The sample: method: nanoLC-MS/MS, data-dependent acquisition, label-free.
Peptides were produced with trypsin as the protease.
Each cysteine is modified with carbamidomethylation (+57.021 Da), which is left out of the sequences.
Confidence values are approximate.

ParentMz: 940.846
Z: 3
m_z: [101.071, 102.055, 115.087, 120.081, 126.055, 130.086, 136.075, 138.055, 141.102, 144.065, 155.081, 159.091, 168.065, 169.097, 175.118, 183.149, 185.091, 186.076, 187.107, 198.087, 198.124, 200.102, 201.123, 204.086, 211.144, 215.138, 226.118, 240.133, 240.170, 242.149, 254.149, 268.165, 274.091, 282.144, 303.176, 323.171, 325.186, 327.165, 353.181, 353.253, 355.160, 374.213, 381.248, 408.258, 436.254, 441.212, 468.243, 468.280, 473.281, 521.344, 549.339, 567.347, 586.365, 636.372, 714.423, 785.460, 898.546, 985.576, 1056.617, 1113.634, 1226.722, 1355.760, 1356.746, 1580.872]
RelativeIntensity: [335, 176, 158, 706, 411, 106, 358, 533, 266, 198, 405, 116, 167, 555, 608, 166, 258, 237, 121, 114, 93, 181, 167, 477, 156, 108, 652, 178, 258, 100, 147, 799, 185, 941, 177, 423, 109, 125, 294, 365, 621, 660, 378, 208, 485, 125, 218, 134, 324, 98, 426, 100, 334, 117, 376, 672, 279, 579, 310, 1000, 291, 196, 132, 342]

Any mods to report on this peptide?
Yes, list acetylation on the N-terminus.

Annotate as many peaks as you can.
175.118: y_1, 303.176: y_2, 374.213: y_3, 473.281: y_4, 586.365: y_5, 714.423: y_6, 785.460: y_7, 898.546: y_8, 985.576: y_9, 1056.617: y_10, 1113.634: y_11, 1226.722: y_12, 1355.760: y_13, 1580.872: y_15, 185.091: b_2, 282.144: b_3, 353.181: b_4, 254.149: a_3, 325.186: a_4, 141.102: int. AP-CO, 155.081: int. PG, 169.097: int. AP, 187.107: int. SV, 198.124: int. PQ-CO, 200.102: int. AQ, 201.123: int. IS, 226.118: int. PQ, 240.133: int. APA, 242.149: int. QL, 268.165: int. PGL, 323.171: int. PAPG, 355.160: int. PQE, 381.248: int. PGLI, 436.254: int. PAPGL, 468.243: int. PQEL, 468.280: int. PGLIS, 549.339: int. PAPGLI, 567.347: int. PGLISV, 101.071: imm(Q), 102.055: imm(E), 120.081: imm(F)

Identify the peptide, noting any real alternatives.
[Acetyl]-AAPAPGLISVFSSPQELGASLAQLVAQR
Chance of being right: 99%

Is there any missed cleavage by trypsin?
No missed cleavages.